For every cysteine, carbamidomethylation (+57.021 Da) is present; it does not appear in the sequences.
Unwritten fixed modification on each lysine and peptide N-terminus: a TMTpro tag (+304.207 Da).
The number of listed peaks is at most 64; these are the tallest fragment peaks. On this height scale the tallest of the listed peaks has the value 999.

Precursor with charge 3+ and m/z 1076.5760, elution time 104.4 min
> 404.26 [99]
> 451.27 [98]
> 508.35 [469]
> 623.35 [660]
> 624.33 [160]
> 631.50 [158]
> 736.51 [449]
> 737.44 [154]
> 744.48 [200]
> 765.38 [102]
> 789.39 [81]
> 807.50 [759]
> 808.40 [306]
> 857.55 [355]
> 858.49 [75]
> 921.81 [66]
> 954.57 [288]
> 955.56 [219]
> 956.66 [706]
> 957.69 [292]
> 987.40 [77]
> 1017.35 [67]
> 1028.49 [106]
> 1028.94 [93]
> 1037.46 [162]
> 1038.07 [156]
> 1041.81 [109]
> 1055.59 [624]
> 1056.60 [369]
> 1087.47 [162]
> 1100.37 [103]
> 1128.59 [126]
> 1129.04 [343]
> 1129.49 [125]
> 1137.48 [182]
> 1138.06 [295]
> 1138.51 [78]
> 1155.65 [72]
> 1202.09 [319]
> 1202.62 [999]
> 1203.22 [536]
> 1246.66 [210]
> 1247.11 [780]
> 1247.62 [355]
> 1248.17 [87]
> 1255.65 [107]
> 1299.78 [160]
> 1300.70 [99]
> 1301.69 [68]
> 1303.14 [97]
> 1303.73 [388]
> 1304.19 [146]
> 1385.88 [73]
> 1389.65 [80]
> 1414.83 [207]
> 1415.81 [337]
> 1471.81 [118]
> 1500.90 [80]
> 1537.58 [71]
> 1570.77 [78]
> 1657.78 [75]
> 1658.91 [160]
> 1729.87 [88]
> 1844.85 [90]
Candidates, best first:
  VQVLLVDDLDGGEADETVTFALDGK (0.99)
Modified residues: only the fixed ones | Formula: C130[13C]14H233N29[15N]4O49 | Calculated monoisotopic mass: 3226.7106 Da | Mass error: -1.4 ppm | Share of listed intensity explained: 65% | Cleavages seen: 19 of 24 | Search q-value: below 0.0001 | Residues the ladder does not order: Q2-V3, D7-L9, A14-E16
Fragment matches:
> 404.26 [99] b1
> 451.27 [98] y1
> 508.35 [469] y2
> 623.35 [660] y3
> 624.33 [160] y3+i
> 631.50 [158] b3
> 736.51 [449] y4
> 737.44 [154] y4+i
> 744.48 [200] b4
> 765.38 [102] b12^2
> 789.39 [81] y5-H2O
> 807.50 [759] y5
> 808.40 [306] y5+i
> 857.55 [355] b5
> 858.49 [75] b5+i
> 921.81 [66] n/a
> 954.57 [288] y6
> 955.56 [219] y6+i
> 956.66 [706] b6
> 957.69 [292] b6+i
> 987.40 [77] b16^2
> 1017.35 [67] n/a
> 1028.49 [106] b17-H2O^2
> 1028.94 [93] n/a
> 1037.46 [162] b17^2
> 1038.07 [156] n/a
> 1041.81 [109] n/a
> 1055.59 [624] y7
> 1056.60 [369] y7+i
> 1087.47 [162] b18^2
> 1100.37 [103] n/a
> 1128.59 [126] n/a
> 1129.04 [343] n/a
> 1129.49 [125] n/a
> 1137.48 [182] n/a
> 1138.06 [295] b19^2
> 1138.51 [78] n/a
> 1155.65 [72] n/a
> 1202.09 [319] b20-H2O^2
> 1202.62 [999] n/a
> 1203.22 [536] n/a
> 1246.66 [210] n/a
> 1247.11 [780] b21^2
> 1247.62 [355] n/a
> 1248.17 [87] n/a
> 1255.65 [107] y9
> 1299.78 [160] b9
> 1300.70 [99] b9+i
> 1301.69 [68] n/a
> 1303.14 [97] b22^2
> 1303.73 [388] n/a
> 1304.19 [146] n/a
> 1385.88 [73] n/a
> 1389.65 [80] b24^2
> 1414.83 [207] b10
> 1415.81 [337] n/a
> 1471.81 [118] b11
> 1500.90 [80] n/a
> 1537.58 [71] n/a
> 1570.77 [78] y12
> 1657.78 [75] b13
> 1658.91 [160] n/a
> 1729.87 [88] n/a
> 1844.85 [90] n/a

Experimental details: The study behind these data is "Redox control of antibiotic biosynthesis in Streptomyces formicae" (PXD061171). The material is from Streptomyces formicae. Sample conditions: material: whole-cell biomass; medium: SFM agar; time: 5 days growth. The sample was digested using trypsin. Data were collected with CID fragmentation on Orbitrap Eclipse. Low-resolution MS/MS; allow 0.5 m/z on fragment masses.